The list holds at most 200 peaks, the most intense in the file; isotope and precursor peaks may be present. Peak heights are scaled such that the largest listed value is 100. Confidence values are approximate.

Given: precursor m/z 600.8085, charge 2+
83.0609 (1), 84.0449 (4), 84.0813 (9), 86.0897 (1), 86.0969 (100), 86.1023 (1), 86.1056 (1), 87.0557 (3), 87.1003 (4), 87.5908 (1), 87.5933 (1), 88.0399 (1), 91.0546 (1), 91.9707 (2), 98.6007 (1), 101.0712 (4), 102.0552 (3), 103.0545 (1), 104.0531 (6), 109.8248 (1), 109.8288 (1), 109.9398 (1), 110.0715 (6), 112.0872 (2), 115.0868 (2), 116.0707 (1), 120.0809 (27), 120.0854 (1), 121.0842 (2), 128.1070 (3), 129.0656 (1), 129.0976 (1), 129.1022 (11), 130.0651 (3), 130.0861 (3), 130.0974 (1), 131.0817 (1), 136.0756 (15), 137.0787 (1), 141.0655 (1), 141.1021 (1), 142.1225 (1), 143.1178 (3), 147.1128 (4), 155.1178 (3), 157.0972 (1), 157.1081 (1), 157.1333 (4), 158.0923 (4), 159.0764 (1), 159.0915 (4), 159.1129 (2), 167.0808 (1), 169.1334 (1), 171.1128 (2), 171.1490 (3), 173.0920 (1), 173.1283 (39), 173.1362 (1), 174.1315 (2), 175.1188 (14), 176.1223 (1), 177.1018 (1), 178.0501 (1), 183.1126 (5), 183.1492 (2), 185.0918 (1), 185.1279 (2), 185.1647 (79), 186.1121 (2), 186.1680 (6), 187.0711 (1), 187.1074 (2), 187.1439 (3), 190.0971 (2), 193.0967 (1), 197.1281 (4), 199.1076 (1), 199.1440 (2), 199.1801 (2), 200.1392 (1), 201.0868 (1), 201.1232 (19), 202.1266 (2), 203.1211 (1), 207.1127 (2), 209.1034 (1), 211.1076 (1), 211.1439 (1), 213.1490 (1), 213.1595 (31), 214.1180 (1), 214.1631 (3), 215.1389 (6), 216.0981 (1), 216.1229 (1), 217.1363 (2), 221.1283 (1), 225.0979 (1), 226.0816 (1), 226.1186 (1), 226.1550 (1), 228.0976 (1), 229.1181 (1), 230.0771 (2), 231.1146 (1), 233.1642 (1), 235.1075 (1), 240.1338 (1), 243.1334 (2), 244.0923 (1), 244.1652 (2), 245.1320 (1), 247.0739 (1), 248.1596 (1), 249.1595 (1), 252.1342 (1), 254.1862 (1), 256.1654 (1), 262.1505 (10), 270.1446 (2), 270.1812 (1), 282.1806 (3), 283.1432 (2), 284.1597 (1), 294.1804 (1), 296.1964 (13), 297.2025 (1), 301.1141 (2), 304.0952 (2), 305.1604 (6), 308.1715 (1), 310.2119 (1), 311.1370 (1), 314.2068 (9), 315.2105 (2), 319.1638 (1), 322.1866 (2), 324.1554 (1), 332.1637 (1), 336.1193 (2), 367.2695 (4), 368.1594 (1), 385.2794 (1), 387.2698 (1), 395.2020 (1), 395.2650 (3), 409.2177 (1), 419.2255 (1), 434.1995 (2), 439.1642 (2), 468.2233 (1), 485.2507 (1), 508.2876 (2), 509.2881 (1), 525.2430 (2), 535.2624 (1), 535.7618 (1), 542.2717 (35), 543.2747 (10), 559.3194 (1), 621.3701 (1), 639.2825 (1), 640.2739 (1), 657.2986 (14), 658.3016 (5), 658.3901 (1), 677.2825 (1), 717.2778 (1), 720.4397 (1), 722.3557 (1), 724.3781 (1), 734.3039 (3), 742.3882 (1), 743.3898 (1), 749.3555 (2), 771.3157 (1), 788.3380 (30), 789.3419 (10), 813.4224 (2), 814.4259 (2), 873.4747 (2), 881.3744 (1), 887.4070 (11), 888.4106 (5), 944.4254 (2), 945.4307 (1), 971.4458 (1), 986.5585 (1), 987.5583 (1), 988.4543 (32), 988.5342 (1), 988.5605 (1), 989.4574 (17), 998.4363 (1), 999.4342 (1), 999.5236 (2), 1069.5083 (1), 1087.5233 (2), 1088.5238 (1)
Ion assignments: 175.1188 [y1+], 322.1866 [y2+], 485.2507 [y3+], 542.2717 [y4+], 657.2986 [y5+], 788.3380 [y6+], 887.4070 [y7+], 988.4543 [y8+], 1087.5233 [y9+], 213.1595 [b2+], 314.2068 [b3+], 157.1081 [y1-H2O+], 158.0923 [y1-NH3+], 305.1604 [y2-NH3+], 468.2233 [y3-NH3+], 525.2430 [y4-NH3+], 639.2825 [y5-H2O+], 640.2739 [y5-NH3+], 771.3157 [y6-NH3+], 1069.5083 [y9-H2O+], 535.2624 [y9-H2O++], 296.1964 [b3-H2O+], 395.2650 [b4-H2O+], 185.1647 [a2+], 173.1283 [int. VT-CO], 183.1126 [int. VT-H2O], 201.1232 [int. VT], 203.1211 [int. VM-CO], 231.1146 [int. VM], 247.0739 [int. MD], 283.1432 [int. YF-CO], 304.0952 [int. MDG], 311.1370 [int. YF], 332.1637 [int. TVM], 336.1193 [int. DGY], 368.1594 [int. GYF], 86.0969 [immonium L/I], 88.0399 [immonium D], 104.0531 [immonium M], 112.0872 [immonium R-NH3], 120.0809 [immonium F], 136.0756 [immonium Y], 121.0842 [immonium F iso1], 137.0787 [immonium Y iso1], 174.1315 [int. VT-CO iso1], 176.1223 [y1+ iso1], 186.1680 [a2+ iso1], 202.1266 [int. VT iso1], 214.1631 [b2+ iso1], 297.2025 [b3-H2O+ iso1], 315.2105 [b3+ iso1], 535.7618 [y9-H2O++ iso1], 543.2747 [y4+ iso1], 658.3016 [y5+ iso1], 789.3419 [y6+ iso1], 888.4106 [y7+ iso1], 989.4574 [y8+ iso1], 1088.5238 [y9+ iso1]
Matches:
#1 LVTVMDGYFR [0.99]
PTMs: none; Molecular formula: C55H85N13O15S; Calculated mass: 1199.6009 Da; Mass error: +1.3 ppm; Intensity explained: 72%; Bond coverage: 9 of 9; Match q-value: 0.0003; Neutral mass: 1199.602 Da; Stretches of unproven order: none

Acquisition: Digest: trypsin. Instrument: Q Exactive (fragmentation by HCD).